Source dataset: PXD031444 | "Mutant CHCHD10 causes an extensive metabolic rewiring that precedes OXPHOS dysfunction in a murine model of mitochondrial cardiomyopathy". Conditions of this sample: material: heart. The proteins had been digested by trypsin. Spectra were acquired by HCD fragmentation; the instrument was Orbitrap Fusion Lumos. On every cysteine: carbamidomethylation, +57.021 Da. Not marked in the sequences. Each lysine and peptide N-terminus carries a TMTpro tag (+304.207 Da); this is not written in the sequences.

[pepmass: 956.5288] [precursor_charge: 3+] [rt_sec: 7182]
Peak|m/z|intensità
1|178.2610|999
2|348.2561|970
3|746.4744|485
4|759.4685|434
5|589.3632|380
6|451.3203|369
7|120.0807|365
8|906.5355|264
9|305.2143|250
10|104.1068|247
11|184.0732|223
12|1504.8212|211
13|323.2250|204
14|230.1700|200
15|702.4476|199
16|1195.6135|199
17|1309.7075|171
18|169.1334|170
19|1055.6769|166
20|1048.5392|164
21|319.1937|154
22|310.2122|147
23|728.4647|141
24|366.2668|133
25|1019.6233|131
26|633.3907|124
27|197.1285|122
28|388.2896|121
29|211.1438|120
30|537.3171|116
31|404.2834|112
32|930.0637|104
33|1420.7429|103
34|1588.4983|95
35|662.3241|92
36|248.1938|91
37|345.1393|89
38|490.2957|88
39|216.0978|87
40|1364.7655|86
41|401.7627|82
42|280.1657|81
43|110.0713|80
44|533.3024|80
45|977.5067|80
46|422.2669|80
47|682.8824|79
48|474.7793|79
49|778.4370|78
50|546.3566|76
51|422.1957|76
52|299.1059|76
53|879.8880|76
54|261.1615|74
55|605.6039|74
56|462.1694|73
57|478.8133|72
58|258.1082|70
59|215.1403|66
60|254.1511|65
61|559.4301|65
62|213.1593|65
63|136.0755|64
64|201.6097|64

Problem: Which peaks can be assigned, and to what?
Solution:
m/z 662.3241: y5
m/z 977.5067: y8 +TTI
m/z 1048.5392: y9 +A
m/z 1195.6135: y10 +F
m/z 1504.8212: y13 +PVL
m/z 490.2957: b2 +GQ
m/z 589.3632: b3 +V
m/z 702.4476: b4 +I
m/z 759.4685: b5 +G
m/z 906.5355: b6 +F
m/z 1019.6233: b7 +I
m/z 310.2122: internal PVL
m/z 345.1393: internal SQE
m/z 120.0807: immonium F
m/z 305.2143: cleaved tag

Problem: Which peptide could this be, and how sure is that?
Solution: GQVIGFISQEPVLFATTIMENIR
Match probability: 0.99

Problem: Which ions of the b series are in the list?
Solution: b2, b3, b4, b5, b6 and b7.